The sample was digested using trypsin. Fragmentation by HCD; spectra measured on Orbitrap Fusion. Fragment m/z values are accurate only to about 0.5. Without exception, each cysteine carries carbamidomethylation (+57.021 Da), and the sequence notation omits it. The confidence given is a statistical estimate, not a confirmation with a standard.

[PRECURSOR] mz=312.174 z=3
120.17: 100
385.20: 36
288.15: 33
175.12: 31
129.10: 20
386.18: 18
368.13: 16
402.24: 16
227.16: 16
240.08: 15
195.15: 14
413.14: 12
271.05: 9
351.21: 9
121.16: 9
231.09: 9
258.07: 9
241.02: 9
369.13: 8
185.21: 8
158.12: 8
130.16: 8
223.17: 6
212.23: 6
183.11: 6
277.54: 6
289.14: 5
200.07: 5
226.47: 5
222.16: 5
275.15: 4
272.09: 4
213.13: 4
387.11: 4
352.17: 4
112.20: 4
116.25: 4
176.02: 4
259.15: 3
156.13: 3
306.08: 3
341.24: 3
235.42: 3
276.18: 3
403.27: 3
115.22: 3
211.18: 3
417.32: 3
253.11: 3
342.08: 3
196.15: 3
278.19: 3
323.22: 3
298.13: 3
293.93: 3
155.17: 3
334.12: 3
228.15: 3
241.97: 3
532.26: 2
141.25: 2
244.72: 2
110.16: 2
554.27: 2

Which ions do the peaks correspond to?
175.12 = y1 +R | 288.15 = y2 +L | 402.24 = y3 +N | 275.15 = y4++ +F | 158.12 = y1-NH3 | 385.20 = y3-NH3 | 240.08 = b2-H2O | 368.13 = b3-H2O | 258.07 = b2 or b4-H2O++ | 120.17 = Imm-F | 403.27 = y3 iso1

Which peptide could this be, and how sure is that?
KEQFNLR
Estimated confidence: 99%
Competing matches: none in contention

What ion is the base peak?
You are looking at Imm-F at m/z 120.17, which corresponds to the immonium ion of phenylalanine.

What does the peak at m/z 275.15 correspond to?
That's y4++ at m/z 275.15, in other words the last 4 residues (FNLR), charge 2+.